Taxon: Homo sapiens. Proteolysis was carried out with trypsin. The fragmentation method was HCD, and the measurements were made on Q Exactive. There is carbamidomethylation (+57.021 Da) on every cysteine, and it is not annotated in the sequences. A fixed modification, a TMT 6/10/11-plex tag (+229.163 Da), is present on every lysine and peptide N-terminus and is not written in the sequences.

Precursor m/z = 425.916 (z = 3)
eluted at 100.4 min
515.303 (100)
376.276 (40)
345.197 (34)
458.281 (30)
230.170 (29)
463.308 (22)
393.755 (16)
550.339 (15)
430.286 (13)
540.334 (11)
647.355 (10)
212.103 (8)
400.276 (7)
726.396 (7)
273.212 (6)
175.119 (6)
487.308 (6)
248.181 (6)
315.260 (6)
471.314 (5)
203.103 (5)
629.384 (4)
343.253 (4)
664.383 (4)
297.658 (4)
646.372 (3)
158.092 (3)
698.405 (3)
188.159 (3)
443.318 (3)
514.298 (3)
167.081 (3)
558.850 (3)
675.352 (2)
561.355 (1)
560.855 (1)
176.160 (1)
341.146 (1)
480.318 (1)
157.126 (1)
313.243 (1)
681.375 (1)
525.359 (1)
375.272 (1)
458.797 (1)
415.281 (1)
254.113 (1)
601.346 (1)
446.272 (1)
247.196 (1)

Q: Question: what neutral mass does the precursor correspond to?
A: The calculation (m/z − 1.00728) × 3 returns 1274.726 Da.

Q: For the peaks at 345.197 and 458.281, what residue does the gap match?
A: Observed 113.084, residue mass 113.084, matched to leucine or isoleucine (L/I).

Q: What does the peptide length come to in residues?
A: It contains 8 residues.

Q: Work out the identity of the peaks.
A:
212.103	PN internal
230.170	whole tag
345.197	b1
376.276	y1
430.286	a2
458.281	b2
463.308	y2
487.308	a3
515.303	b3
550.339	y3
646.372	y4-H2O
647.355	y4-NH3
664.383	y4
698.405	a5
726.396	b5

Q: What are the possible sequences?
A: DLGPNSSK - high, 99%

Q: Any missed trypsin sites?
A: Zero missed sites.

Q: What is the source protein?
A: Calpain-1 catalytic subunit (CAPN1, P07384), residues 72 to 79.

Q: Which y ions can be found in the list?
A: y1, y2, y3 and y4.